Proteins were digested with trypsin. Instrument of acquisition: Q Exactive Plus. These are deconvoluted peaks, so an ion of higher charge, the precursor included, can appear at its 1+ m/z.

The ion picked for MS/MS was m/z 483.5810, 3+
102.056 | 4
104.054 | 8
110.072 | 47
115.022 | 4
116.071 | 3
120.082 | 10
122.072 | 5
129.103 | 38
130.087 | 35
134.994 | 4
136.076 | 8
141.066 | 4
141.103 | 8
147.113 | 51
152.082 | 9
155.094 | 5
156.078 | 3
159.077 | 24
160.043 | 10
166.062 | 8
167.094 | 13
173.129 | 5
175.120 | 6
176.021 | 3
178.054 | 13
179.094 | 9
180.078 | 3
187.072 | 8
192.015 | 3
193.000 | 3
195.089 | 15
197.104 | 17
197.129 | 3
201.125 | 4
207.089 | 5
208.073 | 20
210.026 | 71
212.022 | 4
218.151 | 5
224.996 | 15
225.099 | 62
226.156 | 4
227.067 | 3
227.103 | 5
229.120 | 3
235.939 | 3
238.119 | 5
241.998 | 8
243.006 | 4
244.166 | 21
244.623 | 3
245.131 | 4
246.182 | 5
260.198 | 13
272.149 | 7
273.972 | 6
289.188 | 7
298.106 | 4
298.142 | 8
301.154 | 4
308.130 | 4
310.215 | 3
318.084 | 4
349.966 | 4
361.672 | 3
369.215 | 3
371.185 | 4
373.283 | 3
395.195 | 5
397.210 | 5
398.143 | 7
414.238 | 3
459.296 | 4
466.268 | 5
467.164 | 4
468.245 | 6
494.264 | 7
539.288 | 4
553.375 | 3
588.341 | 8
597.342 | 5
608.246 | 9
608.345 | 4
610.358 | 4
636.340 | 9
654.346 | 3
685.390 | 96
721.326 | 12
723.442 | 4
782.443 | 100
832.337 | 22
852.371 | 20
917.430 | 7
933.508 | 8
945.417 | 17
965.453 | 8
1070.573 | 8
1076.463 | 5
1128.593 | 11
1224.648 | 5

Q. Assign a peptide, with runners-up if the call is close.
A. SHPGHSNDLMLIK
How sure: 0.99

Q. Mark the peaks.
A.
mz,ion
147.113,y1
260.198,y2
373.283,y3
933.508,y8
1070.573,y9
1224.648,y11
225.099,b2
832.337,b8
945.417,b9
1076.463,b10
129.103,y1-H2O
130.087,y1-NH3
207.089,b2-H2O
197.104,a2
917.430,a9
608.246,internal PGHSND
104.054,immonium M
110.072,immonium H